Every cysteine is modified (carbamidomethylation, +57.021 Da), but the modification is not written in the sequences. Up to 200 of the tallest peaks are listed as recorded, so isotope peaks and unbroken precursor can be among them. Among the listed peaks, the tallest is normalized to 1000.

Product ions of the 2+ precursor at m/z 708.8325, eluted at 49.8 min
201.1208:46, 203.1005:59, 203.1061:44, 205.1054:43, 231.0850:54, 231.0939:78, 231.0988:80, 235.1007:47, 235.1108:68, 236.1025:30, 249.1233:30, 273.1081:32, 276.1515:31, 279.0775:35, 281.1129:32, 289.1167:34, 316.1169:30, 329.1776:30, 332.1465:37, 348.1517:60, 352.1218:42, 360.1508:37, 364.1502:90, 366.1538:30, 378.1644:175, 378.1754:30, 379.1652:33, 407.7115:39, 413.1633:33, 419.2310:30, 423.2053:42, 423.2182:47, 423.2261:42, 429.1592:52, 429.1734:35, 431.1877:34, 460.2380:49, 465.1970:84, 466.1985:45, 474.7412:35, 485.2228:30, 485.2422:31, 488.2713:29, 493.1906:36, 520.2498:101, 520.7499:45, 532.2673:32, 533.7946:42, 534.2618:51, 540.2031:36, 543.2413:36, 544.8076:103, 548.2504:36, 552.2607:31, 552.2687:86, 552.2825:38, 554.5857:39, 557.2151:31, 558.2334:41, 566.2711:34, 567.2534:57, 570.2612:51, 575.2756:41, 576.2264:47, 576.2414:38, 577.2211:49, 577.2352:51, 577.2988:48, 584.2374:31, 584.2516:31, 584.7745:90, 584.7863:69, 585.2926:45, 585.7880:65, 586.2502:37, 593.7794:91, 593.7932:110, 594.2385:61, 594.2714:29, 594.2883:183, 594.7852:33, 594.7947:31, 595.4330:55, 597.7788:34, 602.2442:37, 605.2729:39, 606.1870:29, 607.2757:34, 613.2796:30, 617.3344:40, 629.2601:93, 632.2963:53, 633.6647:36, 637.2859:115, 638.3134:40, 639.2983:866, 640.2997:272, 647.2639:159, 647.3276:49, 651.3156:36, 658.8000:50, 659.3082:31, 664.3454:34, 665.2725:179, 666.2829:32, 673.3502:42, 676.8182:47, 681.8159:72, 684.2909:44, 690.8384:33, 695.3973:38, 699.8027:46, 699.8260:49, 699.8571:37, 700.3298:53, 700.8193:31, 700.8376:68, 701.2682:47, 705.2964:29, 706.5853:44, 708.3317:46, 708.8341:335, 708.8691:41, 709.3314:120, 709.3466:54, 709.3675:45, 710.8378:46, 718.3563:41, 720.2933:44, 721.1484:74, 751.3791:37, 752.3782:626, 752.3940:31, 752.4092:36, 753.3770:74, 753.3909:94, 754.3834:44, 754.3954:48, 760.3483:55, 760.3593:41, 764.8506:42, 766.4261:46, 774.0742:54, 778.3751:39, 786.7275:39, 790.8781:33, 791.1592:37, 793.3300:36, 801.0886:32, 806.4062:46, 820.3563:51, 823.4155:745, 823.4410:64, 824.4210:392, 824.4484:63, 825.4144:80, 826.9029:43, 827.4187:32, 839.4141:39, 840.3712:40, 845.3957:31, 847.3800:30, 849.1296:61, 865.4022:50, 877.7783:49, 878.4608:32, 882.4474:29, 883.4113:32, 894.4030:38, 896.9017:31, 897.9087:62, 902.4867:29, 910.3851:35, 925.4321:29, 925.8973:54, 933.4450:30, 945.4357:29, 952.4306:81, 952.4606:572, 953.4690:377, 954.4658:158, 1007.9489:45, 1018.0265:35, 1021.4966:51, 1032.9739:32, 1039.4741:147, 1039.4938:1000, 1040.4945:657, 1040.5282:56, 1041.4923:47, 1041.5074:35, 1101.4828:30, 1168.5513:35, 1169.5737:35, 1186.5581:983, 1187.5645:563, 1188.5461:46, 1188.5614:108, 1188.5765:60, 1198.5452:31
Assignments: y2 276.15 | y3 423.23 | y4 552.27 | y5 639.30 | y6 752.38 | y7 823.42 | y8 952.46 | y9 1039.49 | y9++ 520.25 | y10 1186.56 | y10++ 593.78 | b2 231.10 | b3 378.16 | b4 465.20 | b5 594.24 | b6 665.27 | b7 778.38 | b8 865.40 | y4-H2O 534.26 | y7-NH3 806.41 | y9-H2O 1021.50 | y10-H2O 1168.55 | y10-H2O++ 584.77 | b3-H2O 360.15 | b5-H2O 576.23 | b6-H2O 647.26 | b7-H2O 760.35 | b8-H2O 847.38 | a2 203.10 | a6 637.29 | parent-H2O++ 699.83 | parent-NH3++ 700.33 | internal LS 201.12 | internal EFS 364.15 | internal EFSE 493.19 | b3 iso1 379.17 | b4 iso1 466.20 | y9++ iso1 520.75 | y5 iso1 640.30 | parent-NH3++ iso1 700.84 | y6 iso1 753.38 | y6 iso2 754.38 | y7 iso1 824.42 | y8 iso1 953.47 | y8 iso2 954.47 | y9 iso1 1040.49 | y9 iso2 1041.49 | y10 iso1 1187.56 | y10 iso2 1188.56 | y10 iso2 1188.58
Sequences that fit:
- TEFSEALSEFEK, probability 99%
Elemental formula: C63H93N13O24
Error: +3.4 ppm
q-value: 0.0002

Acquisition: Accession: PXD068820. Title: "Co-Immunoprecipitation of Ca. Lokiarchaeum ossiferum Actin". Source organism: Candidatus Lokiarchaeum ossiferum. Conditions of this sample: material: formaldehyde-crosslinked cell lysate; treatment: IgG beads (control); extract: immunoprecipitation, on-bead digest. Peptides were produced with trypsin as the protease. Analysis was carried out on timsTOF HT.